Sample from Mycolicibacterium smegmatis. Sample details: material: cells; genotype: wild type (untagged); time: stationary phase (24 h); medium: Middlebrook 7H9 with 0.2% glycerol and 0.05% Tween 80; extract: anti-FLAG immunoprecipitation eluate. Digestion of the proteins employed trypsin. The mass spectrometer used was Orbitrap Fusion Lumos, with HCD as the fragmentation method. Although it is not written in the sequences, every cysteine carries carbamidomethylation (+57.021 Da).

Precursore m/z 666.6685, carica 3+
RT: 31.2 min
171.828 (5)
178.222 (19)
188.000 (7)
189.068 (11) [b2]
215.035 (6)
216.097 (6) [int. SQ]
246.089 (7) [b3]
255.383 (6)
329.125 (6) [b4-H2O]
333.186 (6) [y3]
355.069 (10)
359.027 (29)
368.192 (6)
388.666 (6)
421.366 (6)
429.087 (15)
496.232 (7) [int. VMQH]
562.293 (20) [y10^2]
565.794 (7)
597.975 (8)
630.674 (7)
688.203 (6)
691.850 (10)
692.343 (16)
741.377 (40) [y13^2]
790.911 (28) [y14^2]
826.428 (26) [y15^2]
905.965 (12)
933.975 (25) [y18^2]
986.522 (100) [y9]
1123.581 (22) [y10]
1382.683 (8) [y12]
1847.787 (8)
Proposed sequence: MGGTAVVMQHPESQVLGTR
Conf.: almost certain, 99%
Modifications: none
Formula: C83H140N26O27S2
Theoretical neutral mass: 1996.9823 Da
Error: +0.7 ppm
Intensity explained: 62%
Measured neutral mass: 1996.984 Da